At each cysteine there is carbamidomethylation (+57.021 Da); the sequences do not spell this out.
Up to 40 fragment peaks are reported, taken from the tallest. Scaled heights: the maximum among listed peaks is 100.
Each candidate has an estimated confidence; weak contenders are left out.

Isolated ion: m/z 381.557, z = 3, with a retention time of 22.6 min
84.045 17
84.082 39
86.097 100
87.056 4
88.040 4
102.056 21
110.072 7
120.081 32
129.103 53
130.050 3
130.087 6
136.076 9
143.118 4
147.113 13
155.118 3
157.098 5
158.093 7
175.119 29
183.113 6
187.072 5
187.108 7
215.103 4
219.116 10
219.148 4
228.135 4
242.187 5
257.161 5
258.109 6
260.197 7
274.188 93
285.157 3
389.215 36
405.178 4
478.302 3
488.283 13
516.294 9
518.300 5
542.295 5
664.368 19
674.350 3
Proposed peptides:
1. LKLNGEVDVR [confident]
Elemental formula: C49H87N15O16
Calculated monoisotopic mass: 1141.6455 Da
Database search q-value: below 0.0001
Annotation:
- 86.097: imm L/I
- 274.188: y2
- 84.082: imm K-NH3
- 389.215: y3
- 175.119: y1
- 102.056: imm E
- 84.045: imm E-H2O
- 488.283: y4
- 158.093: y1-NH3
- 187.108: internal-VD-CO
- 242.187: b2
- 187.072: internal-GE
- 257.161: y2-NH3
- 88.040: imm D
- 215.103: internal-VD
- 228.135: internal-LN
- 87.056: imm N
- 285.157: internal-LNG
- 674.350: y6

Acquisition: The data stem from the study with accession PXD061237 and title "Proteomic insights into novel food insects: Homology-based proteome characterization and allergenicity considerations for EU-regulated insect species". Sample conditions: material: dried whole insect powder. Enzymatic digestion was performed using trypsin. Note that the instrument was Q Exactive HF.